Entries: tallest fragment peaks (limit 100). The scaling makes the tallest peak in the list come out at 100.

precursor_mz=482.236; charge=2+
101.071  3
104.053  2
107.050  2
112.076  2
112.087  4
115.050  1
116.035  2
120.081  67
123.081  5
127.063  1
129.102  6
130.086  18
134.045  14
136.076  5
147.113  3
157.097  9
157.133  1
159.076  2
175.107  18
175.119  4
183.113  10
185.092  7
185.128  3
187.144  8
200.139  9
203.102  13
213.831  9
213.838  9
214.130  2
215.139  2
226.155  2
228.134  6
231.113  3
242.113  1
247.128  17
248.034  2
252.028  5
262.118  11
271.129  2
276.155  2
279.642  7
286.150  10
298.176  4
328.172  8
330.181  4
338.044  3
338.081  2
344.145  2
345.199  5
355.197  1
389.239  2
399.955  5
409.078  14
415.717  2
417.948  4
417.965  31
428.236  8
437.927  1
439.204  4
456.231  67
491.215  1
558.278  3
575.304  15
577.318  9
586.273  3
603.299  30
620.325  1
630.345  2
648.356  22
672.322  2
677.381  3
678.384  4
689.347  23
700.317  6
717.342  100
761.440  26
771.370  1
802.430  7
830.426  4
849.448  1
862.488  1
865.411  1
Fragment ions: 134.045: y(1) | 247.128: y(2) | 214.130: b(2) | 328.172: b(3) | 456.231: b(4) | 603.299: b(5) | 717.342: b(6) | 830.426: b(7) | 415.717: b(7)(2+) | 116.035: y(1)-18 | 344.145: y(3)-17 | 491.215: y(4)-17 | 439.204: b(4)-17 | 586.273: b(5)-17 | 700.317: b(6)-17 | 428.236: a(4) | 575.304: a(5) | 689.347: a(6) | 802.430: a(7) | 200.139: internal NL-28 | 228.134: internal NL | 262.118: internal FN | 101.071: Q immonium | 112.087: R-17 immonium | 120.081: F immonium
Likeliest peptide: RGNQFNLD
Probability: 99%
Could also be: none
PTMs: none
Elemental formula: C40H62N14O14
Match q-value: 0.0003
From protein: Cytochrome b6-f complex subunit 5 (petG, P74149)
Species: Synechocystis sp.
Stretches of unproven order: R1-G2

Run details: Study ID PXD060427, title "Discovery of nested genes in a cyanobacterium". organism=Synechocystis sp. PCC 6803. High-density culture, rhamnose induction 24 h, bead lysis, DDM solubilisation, anti-FLAG M2 co-IP, FLAG peptide elution; Lys-C/trypsin digestion, StageTip cleanup; EASY-nLC 1200 C18 36 min gradient, Q Exactive HF DDA top7 HCD. Conditions of this sample: strain: PCC 6803 wild type; material: cells; genotype: wild type carrying rhamnose-inducible FLAG-tagged protein plasmid; medium: CD medium, high-density cultivation; time: 24 h after rhamnose induction; extract: anti-FLAG co-immunoprecipitation eluate. The digest was prepared with trypsin. The instrument used was Q Exactive HF. Fragment m/z values are singly charged equivalents where a charge could be assigned, and as recorded otherwise.